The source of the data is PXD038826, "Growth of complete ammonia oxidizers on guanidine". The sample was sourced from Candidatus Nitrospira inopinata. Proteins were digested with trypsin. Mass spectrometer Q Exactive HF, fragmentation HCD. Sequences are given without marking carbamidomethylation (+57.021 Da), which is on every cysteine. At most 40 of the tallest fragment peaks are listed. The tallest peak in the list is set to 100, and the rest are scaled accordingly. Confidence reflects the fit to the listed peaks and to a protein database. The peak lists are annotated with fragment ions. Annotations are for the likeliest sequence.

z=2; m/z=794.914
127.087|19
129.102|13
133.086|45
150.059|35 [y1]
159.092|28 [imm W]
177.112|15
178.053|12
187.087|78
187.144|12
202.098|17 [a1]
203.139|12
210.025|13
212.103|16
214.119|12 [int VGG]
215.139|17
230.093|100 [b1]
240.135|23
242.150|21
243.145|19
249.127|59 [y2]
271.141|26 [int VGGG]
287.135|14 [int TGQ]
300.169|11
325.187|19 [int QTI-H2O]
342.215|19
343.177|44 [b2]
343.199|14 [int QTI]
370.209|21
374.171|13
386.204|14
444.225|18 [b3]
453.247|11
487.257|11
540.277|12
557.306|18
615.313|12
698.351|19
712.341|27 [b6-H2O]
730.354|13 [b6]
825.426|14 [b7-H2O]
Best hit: [+43.0058]-WLTGQTIQVGGGVVM - weak
Measured neutral mass: 1587.813 Da